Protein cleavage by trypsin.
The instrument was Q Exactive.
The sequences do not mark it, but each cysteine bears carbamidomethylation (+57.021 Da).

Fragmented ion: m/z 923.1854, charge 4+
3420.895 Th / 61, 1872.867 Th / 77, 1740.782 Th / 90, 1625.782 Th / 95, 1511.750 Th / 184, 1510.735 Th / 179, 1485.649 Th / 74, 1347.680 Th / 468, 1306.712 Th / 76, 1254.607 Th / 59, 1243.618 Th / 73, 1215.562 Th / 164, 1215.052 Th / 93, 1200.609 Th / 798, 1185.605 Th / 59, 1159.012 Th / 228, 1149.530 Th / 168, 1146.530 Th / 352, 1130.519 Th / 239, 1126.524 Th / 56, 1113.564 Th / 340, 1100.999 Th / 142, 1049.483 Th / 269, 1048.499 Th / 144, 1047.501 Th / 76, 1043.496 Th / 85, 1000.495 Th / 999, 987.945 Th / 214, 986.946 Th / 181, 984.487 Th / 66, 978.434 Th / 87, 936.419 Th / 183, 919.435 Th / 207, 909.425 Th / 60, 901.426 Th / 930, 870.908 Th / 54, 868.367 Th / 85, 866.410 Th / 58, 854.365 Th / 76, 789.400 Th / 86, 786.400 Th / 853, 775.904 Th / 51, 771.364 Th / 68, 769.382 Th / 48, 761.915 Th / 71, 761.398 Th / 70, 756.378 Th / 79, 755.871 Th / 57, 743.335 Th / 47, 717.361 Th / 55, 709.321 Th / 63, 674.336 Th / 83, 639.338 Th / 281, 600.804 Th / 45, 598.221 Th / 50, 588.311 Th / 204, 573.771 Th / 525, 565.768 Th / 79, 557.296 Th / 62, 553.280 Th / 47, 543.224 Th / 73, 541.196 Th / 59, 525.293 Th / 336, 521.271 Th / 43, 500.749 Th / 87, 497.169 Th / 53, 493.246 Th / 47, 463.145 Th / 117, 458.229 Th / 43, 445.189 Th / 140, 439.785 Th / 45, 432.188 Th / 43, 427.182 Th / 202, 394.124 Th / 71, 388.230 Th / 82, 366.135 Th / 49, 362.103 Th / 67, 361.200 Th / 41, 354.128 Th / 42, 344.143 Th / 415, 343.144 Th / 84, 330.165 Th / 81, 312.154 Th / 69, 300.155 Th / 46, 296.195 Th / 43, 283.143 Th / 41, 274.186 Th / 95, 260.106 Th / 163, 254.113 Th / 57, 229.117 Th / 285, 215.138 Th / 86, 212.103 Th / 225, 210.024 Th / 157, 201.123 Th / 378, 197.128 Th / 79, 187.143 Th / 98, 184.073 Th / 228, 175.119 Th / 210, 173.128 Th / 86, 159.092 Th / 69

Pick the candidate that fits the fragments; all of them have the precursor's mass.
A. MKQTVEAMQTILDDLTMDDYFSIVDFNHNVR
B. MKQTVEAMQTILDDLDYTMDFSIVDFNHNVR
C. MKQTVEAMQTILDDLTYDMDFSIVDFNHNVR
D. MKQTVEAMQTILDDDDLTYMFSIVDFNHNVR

MKQTVEAMQTILDDLTMDDYFSIVDFNHNVR, choice A. b and y ion matches: 29 for A, 23 for B, 24 for C and 22 for D.

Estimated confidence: 99%
Fragment assignments: y_1 (175.119); y_2 (274.186); y_3 (388.230); y_4 (525.293); y_5 (639.338); y_6 (786.400); y_7 (901.426); y_8 (1000.495); y_8²⁺ (500.749); y_9 (1113.564); y_9²⁺ (557.296); y_10 (1200.609); y_10²⁺ (600.804); y_11 (1347.680); y_11²⁺ (674.336); y_12 (1510.735); y_12²⁺ (755.871); y_13 (1625.782); y_14 (1740.782); y_14²⁺ (870.908); y_15²⁺ (936.419); y_16²⁺ (986.946); y_17²⁺ (1043.496); y_18²⁺ (1100.999); y_20²⁺ (1215.052); b_5 (588.311); b_6 (717.361); b_8 (919.435); b_9 (1047.501); y_6-NH3 (769.382); y_16-NH3²⁺ (978.434); y_19-H2O²⁺ (1149.530); b_7-NH3 (771.364); b_10-H2O (1130.519); b_10-H2O²⁺ (565.768); b_11-H2O (1243.618); int(TV-CO) (173.128); int(TI-CO) (187.143); int(TI-H2O) (197.128); int(TV) (201.123); int(TI) (215.138); int(VE) (229.117); int(MQ) (260.106); int(VEA) (300.155); int(TVE-H2O) (312.154); int(TVE) (330.165); int(LDD) (344.143); int(MDD) (362.103); int(DDY) (394.124); int(AMQT) (432.188); int(DDLT) (445.189); int(TMDD) (463.145); int(DDYF) (541.196); y_12²⁺+i (756.378); y_20²⁺+i (1215.562); y_12+i (1511.750)